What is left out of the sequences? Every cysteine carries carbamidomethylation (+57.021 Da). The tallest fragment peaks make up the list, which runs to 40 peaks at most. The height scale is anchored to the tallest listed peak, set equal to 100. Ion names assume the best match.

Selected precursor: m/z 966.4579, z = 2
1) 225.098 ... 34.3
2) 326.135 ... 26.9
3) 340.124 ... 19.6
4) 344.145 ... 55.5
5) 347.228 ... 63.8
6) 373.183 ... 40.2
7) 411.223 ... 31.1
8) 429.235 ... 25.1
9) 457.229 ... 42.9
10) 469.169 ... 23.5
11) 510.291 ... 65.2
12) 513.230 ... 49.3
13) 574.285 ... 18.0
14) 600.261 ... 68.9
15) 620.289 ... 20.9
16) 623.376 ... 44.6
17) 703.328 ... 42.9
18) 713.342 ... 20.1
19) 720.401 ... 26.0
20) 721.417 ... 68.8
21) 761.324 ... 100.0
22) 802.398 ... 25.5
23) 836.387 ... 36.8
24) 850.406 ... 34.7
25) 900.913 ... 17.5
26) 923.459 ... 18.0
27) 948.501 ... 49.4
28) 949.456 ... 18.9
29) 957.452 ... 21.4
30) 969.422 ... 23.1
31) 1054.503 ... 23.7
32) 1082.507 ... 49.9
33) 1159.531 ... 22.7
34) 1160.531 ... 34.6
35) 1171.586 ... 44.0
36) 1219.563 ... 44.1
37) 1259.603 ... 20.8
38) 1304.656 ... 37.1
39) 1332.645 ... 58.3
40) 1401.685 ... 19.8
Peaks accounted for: 761.324 = b6; 600.261 = y5; 1332.645 = b11; 1082.507 = b9; 513.230 = y4; 1219.563 = b10; 1171.586 = y10; 373.183 = b3; 1304.656 = a11; 836.387 = b14++; 850.406 = y7; 225.098 = internal SH; 1054.503 = a9; 469.169 = internal SHDE; 969.422 = b8; 957.452 = parent-H2O++; 713.342 = y6; 340.124 = internal SHD; 900.913 = b15++
Leading candidate: RTDLCDHALHISHDEL
Estimated confidence: confident, 99%
Close rivals: -
Modified residues: only the fixed ones | Elemental formula: C80H126N26O28S | Calculated monoisotopic mass: 1930.8956 Da | Intensity explained: 50% | Backbone bonds with an ion: 9 of 15 | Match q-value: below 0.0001 | From protein: Protein canopy homolog 2 (CNPY2, Q9Y2B0) | Residues: 167-182 | Organism: Homo sapiens

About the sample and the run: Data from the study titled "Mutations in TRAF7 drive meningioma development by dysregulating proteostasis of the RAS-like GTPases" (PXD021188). The sample under study is from Homo sapiens. Recorded for this sample: material: primary meningeal cells; extract: tryptic digest, total proteome. Protease used: trypsin. The experiment used Q Exactive HF as its mass spectrometer.